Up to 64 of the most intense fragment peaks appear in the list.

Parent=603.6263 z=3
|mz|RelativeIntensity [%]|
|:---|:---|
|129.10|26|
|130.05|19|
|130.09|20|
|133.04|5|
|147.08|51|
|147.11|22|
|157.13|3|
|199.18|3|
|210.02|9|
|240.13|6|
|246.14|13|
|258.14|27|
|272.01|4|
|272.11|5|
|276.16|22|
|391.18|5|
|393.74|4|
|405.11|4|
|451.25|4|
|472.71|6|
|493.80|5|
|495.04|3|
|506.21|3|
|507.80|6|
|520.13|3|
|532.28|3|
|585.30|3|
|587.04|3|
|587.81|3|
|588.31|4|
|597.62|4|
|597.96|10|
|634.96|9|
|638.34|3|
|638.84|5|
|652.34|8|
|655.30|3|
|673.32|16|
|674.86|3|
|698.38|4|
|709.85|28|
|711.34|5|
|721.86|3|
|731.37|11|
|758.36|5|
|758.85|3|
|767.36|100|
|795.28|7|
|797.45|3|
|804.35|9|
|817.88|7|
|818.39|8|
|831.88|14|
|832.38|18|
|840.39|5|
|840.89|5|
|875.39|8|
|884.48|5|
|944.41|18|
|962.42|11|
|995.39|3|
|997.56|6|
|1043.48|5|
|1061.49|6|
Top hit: IARRMSVSIC[Carbamidomethyl]EDDEK [secure, 99%]
Molecular formula: C72H125N23O27S2 | Calculated monoisotopic mass: 1807.8557 Da | Precursor mass error: +0.8 ppm | Intensity explained: 57% | Bond coverage: 8 of 14 | Measured neutral mass: 1807.857 Da | Residues whose order the peaks leave open: I1-V7
Peak identities: 129.10 = y1-H2O | 130.09 = y1-NH3 | 133.04 = imm C(cam) | 147.11 = y1 | 157.13 = a2 | 258.14 = y2-H2O | 276.16 = y2 | 391.18 = y3 | 405.11 = int(C[Carbamidomethyl]ED) | 451.25 = b8 2+ | 506.21 = y4 | 507.80 = b9 2+ | 520.13 = int(C[Carbamidomethyl]EDD) | 587.81 = b10 2+ | 588.31 = b10 2+ 13C | 597.62 = prec-H2O 3+ | 597.96 = prec-NH3 3+ | 652.34 = b11 2+ | 698.38 = b6-NH3 | 709.85 = b12 2+ | 758.36 = b13-H2O 2+ | 758.85 = b13-NH3 2+ | 767.36 = b13 2+ | 795.28 = y6 | 797.45 = b7-NH3 | 831.88 = b14 2+ | 832.38 = b14 2+ 13C | 884.48 = b8-NH3 | 995.39 = y8 | 997.56 = b9-NH3

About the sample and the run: In terms of species, the sample is from Trichoplusia ni. Sample details: strain: High Five cells; material: purified recombinant human UBR4/KCMF1/CALM1 complex with copurified insect proteins; extract: HisTrap affinity and size-exclusion purification. Peptides were produced with trypsin as the protease. Instrument and fragmentation method: Orbitrap Exploris 480, HCD.